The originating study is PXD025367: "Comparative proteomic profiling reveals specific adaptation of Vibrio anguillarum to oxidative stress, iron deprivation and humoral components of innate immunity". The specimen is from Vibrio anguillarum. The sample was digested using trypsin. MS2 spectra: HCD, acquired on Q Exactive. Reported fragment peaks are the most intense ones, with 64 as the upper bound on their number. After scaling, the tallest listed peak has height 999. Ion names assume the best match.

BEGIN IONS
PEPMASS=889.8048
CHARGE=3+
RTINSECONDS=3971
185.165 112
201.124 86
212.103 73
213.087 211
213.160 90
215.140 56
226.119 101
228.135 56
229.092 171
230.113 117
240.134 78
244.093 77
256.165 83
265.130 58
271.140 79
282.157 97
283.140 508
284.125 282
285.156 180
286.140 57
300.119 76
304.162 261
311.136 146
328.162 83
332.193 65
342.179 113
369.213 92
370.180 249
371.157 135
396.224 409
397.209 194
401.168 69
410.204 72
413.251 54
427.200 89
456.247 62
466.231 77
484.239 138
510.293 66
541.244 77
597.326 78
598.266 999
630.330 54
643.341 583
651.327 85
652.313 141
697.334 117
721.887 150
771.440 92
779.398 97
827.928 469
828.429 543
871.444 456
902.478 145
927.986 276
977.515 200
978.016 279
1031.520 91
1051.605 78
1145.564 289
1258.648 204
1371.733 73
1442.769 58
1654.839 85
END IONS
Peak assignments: 185.17 internal VL-CO, 201.12 internal LS, 213.09 internal PD, 213.16 internal VL, 228.14 internal IN, 229.09 internal GNG, 244.09 internal NE, 256.17 internal GVV, 271.14 internal NGV, 284.13 internal PDA, 285.16 internal IGN, 300.12 internal SPD, 304.16 y2, 328.16 internal GNGV, 342.18 internal IGNG, 371.16 internal SPDA, 397.21 internal PDAL, 510.29 internal PDALI, 541.24 b5-NH3, 598.27 b6-NH3, 643.34 y5, 697.33 b7-NH3, 721.89 y12++, 771.44 y6, 779.40 y13++, 827.93 y14++, 828.43 y14++ iso1, 871.44 y15++, 902.48 y7, 927.99 y16++, 977.52 y17++, 978.02 y17++ iso1, 1031.52 y8, 1145.56 y9, 1258.65 y10, 1371.73 y11, 1442.77 y12, 1654.84 y14
Leading candidate: C[+57.0215]IIGNGVVLSPDALINEMKPLEER (0.99)
Mods: carbamidomethylation on C1 | Molecular formula: C115H195N31O37S2 | Error: +5.8 ppm | Matched intensity: 71% | Bonds covered: 14 of 23 | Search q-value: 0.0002 | From protein: Adenylosuccinate synthetase (purA, A0ABD4QTR5) | Protein positions: 67-90 | Residues the ladder does not order: C1-V7, P20-E22, E23-R24